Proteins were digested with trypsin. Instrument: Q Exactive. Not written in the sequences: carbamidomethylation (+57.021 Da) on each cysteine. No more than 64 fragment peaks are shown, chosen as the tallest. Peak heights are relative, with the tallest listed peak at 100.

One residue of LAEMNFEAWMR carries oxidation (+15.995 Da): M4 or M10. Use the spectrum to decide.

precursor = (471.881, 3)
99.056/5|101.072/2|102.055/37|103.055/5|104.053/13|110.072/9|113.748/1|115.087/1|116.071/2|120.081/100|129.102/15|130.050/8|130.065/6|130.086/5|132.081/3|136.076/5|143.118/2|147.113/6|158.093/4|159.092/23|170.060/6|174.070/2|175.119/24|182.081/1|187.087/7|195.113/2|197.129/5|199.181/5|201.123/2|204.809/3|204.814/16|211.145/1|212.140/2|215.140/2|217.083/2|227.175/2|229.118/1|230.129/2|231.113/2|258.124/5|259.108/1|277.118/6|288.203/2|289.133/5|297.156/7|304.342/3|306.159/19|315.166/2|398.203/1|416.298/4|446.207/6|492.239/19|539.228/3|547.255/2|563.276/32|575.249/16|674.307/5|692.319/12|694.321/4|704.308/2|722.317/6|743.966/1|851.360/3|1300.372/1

site: M4 | peptide: LAEM[Oxidation]NFEAWMR. Supporting ion data: y(2) at 306.159, y(3) at 492.239 and y(4) at 563.276. Fit: M4, not M10.

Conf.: 0.99
Fragment annotation: 175.12 -> y(1) +R | 306.16 -> y(2) +M | 492.24 -> y(3) +W | 563.28 -> y(4) +A | 692.32 -> y(5) +E | 575.25 -> b(5) | 722.32 -> b(6) +F | 851.36 -> b(7) +E | 158.09 -> y(1)-NH3 | 289.13 -> y(2)-NH3 | 674.31 -> y(5)-H2O | 704.31 -> b(6)-H2O | 547.26 -> a(5) | 694.32 -> a(6) | 230.13 -> internal AW-CO | 258.12 -> internal AW | 259.11 -> internal FE-H2O | 277.12 -> internal FE | 102.06 -> imm(E) | 104.05 -> imm(M) | 120.08 -> imm(F) | 159.09 -> imm(W)